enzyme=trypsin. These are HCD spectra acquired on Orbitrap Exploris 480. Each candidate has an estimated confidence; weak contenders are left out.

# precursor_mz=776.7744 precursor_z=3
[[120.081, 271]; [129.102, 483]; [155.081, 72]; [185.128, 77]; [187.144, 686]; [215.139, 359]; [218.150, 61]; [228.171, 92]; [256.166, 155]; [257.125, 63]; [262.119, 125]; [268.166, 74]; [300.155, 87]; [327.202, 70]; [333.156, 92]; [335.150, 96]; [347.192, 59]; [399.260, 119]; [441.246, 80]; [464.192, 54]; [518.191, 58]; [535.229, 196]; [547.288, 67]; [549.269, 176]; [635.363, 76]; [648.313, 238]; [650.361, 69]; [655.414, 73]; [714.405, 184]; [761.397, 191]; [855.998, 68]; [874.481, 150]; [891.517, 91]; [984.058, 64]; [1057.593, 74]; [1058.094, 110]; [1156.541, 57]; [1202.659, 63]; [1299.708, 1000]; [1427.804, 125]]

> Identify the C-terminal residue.
It is arginine (R).

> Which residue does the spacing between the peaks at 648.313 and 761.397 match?
The interval measures 113.084 and matches leucine or isoleucine (L/I), residue mass 113.084.

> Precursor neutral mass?
In daltons, 2327.301, from (m/z − 1.00728) × 3.

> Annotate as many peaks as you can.
| m/z | ion |
|---|---|
| 335.15 | y2 |
| 464.19 | y3 |
| 535.23 | y4 |
| 648.31 | y5 |
| 761.40 | y6 |
| 874.48 | y7 |
| 1202.66 | y11 |
| 1299.71 | y12 |
| 650.36 | y12++ |
| 1427.80 | y13 |
| 714.41 | y13++ |
| 856.00 | y16++ |
| 891.52 | y17++ |
| 984.06 | y19++ |
| 1057.59 | y20++ |
| 215.14 | b2 |
| 547.29 | b5 |
| 187.14 | a2 |
| 155.08 | int PG |
| 185.13 | int AL |
| 228.17 | int VK |
| 256.17 | int AAL |
| 257.13 | int NAA |
| 262.12 | int FN |
| 327.20 | int AALA |
| 333.16 | int FNA |
| 120.08 | immonium F |
| 1058.09 | y20++ isotope |

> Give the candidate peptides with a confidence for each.
1. TLFNAALAVKPGGTILLLAEC[Carbamidomethyl]R | 0.99

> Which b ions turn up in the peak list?
b2 and b5.

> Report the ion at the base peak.
m/z 1299.708 represents y12, namely the last 12 residues (PGGTILLLAECR), charge 1+.

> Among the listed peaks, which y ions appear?
y2, y3, y4, y5, y6, y7, y11, y12, y13, y16, y17, y19 and y20.